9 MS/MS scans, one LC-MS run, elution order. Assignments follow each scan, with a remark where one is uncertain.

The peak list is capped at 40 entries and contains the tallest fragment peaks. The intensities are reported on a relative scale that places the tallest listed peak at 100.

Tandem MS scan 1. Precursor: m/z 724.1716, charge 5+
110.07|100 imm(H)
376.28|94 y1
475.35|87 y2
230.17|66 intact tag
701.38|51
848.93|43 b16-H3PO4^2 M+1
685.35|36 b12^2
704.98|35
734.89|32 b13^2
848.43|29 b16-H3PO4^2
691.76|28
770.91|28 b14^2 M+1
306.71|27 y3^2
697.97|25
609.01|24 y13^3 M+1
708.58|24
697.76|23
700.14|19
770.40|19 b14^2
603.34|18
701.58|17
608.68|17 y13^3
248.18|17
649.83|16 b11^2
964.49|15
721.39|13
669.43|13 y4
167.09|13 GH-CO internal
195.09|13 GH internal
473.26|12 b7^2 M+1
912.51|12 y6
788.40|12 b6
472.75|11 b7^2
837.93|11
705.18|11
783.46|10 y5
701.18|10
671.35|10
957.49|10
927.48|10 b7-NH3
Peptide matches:
#1 (tmt)-GEATAERPGEAAVASS(ph)PSK(tmt)ANGQENGHVK(tmt)	0.75
#2 (tmt)-GEATAERPGEAAVAS(ph)SPSK(tmt)ANGQENGHVK(tmt)	0.10
Protein: Myristoylated alanine-rich C-kinase substrate (Marcks, P26645)
Protein positions: 12-40
Observed mass: 3615.822 Da

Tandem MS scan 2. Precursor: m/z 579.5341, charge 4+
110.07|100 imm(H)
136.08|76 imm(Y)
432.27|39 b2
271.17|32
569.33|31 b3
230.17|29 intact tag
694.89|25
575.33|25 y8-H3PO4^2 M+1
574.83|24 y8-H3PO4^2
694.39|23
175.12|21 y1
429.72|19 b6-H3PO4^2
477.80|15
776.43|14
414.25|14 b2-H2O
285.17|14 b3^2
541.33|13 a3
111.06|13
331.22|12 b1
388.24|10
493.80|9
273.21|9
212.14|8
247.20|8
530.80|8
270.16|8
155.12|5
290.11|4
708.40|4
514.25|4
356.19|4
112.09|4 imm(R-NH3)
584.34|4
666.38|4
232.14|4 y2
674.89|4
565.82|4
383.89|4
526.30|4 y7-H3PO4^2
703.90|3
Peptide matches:
#1 (tmt)-TTHYGS(ph)LPQK(tmt)S(ph)QHGR	0.85
#2 (tmt)-TTHY(ph)GSLPQK(tmt)S(ph)QHGR	0.15
Modified residues: a TMT 6/10/11-plex tag on the N-terminus, phosphorylation on S6, a TMT 6/10/11-plex tag on K10 and phosphorylation on S11
Precursor mass error: +2.0 ppm
Cleavages seen: 5 of 14
Protein: Myelin basic protein (Mbp, P04370)
Protein positions: 196-210
Observed mass: 2314.107 Da

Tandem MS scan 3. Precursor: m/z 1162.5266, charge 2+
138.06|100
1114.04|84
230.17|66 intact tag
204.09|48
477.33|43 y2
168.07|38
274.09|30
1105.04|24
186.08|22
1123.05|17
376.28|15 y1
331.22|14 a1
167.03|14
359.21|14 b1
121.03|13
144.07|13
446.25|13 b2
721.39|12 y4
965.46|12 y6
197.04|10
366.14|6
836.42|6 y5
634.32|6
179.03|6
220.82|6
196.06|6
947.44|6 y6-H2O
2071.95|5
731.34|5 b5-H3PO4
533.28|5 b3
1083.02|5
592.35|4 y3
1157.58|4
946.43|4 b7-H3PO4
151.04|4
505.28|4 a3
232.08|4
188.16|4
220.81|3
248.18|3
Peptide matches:
#1 (tmt)-ESSES(ph)TNTTIEDEDTK(tmt)	0.65
#2 (tmt)-ESSEST(ph)NTTIEDEDTK(tmt)	0.15
#3 (tmt)-ESSESTNTT(ph)IEDEDTK(tmt)	0.10
#4 (tmt)-ESSESTNT(ph)TIEDEDTK(tmt)	0.05
Protein: Calcium/calmodulin-dependent protein kinase type II subunit alpha (Camk2a, P11798)
Protein positions: 329-344
Observed mass: 2323.039 Da

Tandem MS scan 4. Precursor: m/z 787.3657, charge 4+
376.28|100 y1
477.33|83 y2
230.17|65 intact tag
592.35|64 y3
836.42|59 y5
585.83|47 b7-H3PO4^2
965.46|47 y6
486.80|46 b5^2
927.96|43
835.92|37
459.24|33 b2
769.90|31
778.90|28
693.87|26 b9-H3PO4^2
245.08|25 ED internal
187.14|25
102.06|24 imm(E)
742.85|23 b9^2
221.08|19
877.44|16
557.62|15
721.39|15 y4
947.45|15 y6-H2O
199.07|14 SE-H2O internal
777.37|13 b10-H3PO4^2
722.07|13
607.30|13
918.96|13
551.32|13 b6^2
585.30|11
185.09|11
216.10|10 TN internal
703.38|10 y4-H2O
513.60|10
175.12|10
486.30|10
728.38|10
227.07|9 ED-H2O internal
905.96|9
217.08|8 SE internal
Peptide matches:
#1 (tmt)-NDGVK(tmt)ES(ph)SES(ph)TNTTIEDEDTK(tmt)	0.65
#2 (tmt)-NDGVK(tmt)ES(ph)SESTNT(ph)TIEDEDTK(tmt)	0.10
#3 (tmt)-NDGVK(tmt)ES(ph)SEST(ph)NTTIEDEDTK(tmt)	0.05
#4 (tmt)-NDGVK(tmt)ESS(ph)ES(ph)TNTTIEDEDTK(tmt)	0.05
Protein: Calcium/calmodulin-dependent protein kinase type II subunit alpha (Camk2a, P11798)
Protein positions: 324-344
Observed mass: 3145.434 Da

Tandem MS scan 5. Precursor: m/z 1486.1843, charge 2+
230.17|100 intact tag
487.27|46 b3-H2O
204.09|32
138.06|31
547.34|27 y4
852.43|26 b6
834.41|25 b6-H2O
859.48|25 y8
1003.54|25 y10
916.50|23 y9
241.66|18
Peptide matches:
#1 (tmt)-TSSFAEPGGGGGGGGGGPGGS(ph)ASGPGGTGGGK(tmt)	0.25
#2 (tmt)-TSS(ph)FAEPGGGGGGGGGGPGGSASGPGGTGGGK(tmt)	0.20
#3 (tmt)-TS(ph)SFAEPGGGGGGGGGGPGGSASGPGGTGGGK(tmt)	0.05
Observed mass: 2970.354 Da

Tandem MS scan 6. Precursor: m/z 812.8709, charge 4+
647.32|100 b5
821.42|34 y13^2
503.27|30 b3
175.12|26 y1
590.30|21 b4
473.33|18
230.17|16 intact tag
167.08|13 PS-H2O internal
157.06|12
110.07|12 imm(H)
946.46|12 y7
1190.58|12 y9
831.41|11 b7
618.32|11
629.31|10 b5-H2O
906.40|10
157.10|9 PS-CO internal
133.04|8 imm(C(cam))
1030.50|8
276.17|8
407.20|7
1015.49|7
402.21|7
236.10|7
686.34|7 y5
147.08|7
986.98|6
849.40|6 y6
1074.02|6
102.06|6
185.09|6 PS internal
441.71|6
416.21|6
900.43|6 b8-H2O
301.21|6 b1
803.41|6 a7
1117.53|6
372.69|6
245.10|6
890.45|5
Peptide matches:
#1 (tmt)-ASDSGPSSSSSSSSS(ph)PPRTPFPYITC(cam)HR	0.35
#2 (tmt)-ASDSGPSS(ph)SSSSSSSPPRTPFPYITC(cam)HR	0.15
#3 (tmt)-ASDSGPSSSS(ph)SSSSSPPRTPFPYITC(cam)HR	0.10
#4 (tmt)-ASDSGPSSS(ph)SSSSSSPPRTPFPYITC(cam)HR	0.05
Observed mass: 3247.454 Da

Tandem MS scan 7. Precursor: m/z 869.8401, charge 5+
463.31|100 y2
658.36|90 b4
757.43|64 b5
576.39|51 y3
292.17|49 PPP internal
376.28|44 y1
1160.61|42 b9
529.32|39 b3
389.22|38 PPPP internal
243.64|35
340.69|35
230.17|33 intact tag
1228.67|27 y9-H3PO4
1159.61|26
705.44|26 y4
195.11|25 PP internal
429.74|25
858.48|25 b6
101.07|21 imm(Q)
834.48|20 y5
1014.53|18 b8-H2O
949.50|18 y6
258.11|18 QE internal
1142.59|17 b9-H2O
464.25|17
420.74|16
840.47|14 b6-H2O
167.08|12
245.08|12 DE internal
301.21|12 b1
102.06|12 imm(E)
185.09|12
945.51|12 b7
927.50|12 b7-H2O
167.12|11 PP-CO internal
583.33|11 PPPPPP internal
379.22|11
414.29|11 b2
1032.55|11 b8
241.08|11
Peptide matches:
#1 (tmt)-ALDEVTSSQPPPPPPPPPPTQEAQETTPS(ph)LDEELSK(tmt)	0.60
#2 (tmt)-ALDEVTSSQPPPPPPPPPPTQEAQETT(ph)PSLDEELSK(tmt)	0.20
Observed mass: 4344.164 Da

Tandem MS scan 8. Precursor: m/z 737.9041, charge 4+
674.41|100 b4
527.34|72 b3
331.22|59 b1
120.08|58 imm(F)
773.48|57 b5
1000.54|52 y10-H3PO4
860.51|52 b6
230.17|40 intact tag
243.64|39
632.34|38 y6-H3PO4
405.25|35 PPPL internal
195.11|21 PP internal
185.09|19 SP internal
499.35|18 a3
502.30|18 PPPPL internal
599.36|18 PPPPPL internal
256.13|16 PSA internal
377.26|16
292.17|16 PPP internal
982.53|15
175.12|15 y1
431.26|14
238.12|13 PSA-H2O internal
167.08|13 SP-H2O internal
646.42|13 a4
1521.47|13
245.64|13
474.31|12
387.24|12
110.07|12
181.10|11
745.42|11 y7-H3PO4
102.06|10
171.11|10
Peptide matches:
#1 (tmt)-TPVFVSPTPPPPPPPLPSALS(ph)TSSLR	0.30
#2 (tmt)-TPVFVSPTPPPPPPPLPSALST(ph)SSLR	0.20
#3 (tmt)-TPVFVSPTPPPPPPPLPSALSTS(ph)SLR	0.20
#4 (tmt)-TPVFVSPTPPPPPPPLPSALSTSS(ph)LR	0.15
Protein: Actin-binding protein WASF1 (Wasf1, Q8R5H6)
Protein positions: 316-341
Observed mass: 2947.587 Da

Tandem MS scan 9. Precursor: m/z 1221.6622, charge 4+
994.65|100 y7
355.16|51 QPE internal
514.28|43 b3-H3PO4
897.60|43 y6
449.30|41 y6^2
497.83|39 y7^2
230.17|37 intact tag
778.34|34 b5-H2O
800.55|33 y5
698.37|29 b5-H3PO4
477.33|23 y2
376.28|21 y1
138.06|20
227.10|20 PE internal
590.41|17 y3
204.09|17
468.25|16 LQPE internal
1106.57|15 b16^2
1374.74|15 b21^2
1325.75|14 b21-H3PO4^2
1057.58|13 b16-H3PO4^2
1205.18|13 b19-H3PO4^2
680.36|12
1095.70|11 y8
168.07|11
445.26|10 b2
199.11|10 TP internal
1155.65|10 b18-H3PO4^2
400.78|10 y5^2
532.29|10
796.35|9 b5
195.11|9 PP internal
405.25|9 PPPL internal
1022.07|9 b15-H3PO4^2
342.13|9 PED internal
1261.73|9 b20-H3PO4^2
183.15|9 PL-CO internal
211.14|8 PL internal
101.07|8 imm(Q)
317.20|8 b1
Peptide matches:
#1 (tmt)-SQS(ph)PSPPPLPEDLEK(tmt)APVVLQPEQIVSEEETPPPLLTK(tmt)	0.70
#2 (tmt)-SQSPS(ph)PPPLPEDLEK(tmt)APVVLQPEQIVSEEETPPPLLTK(tmt)	0.20
Protein: Apoptotic chromatin condensation inducer in the nucleus (Acin1, Q9JIX8)
Protein positions: 387-424
Observed mass: 4882.620 Da

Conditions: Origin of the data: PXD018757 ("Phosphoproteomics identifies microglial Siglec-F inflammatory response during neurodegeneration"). The analysed material came from Mus musculus. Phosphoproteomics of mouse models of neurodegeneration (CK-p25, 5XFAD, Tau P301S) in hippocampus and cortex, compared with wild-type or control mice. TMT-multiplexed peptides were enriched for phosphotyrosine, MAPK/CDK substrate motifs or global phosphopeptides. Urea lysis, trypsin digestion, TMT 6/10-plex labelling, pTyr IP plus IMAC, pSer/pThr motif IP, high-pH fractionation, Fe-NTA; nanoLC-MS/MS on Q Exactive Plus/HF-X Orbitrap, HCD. The proteins had been digested by trypsin. Fragmentation type: HCD.